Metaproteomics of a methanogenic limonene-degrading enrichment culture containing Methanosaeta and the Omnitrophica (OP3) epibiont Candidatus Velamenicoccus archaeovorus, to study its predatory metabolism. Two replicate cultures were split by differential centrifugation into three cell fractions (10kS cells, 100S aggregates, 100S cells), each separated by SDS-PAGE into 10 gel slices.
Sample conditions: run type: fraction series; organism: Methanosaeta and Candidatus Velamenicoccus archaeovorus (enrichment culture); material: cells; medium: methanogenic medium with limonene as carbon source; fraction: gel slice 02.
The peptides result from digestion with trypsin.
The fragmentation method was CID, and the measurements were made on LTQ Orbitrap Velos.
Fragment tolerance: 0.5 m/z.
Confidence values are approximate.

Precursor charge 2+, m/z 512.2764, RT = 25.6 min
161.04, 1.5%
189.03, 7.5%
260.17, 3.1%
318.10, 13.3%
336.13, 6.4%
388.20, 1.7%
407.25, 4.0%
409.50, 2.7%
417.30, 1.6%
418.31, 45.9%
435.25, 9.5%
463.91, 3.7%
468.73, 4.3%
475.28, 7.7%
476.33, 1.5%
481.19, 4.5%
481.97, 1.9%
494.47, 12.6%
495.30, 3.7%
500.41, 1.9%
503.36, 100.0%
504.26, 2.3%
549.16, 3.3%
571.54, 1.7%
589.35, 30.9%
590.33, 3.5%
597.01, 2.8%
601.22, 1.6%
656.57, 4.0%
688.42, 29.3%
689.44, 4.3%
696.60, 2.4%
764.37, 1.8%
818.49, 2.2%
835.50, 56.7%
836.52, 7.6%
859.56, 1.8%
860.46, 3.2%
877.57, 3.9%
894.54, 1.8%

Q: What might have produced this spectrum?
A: STFVNSQLK
ID confidence: confident

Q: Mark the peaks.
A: 189.03: b2, 260.17: y2, 318.10: b3-H2O, 336.13: b3, 407.25: a4, 418.31: y7 2+, 435.25: b4, 468.73: y8 2+, 475.28: y4, 476.33: y4 isotope, 503.36: p-H2O 2+, 549.16: b5, 589.35: y5, 590.33: y5 isotope, 688.42: y6, 689.44: y6 isotope, 764.37: b7, 818.49: y7-NH3, 835.50: y7, 836.52: y7 isotope, 860.46: b8-NH3, 877.57: b8

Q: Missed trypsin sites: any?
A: There are none.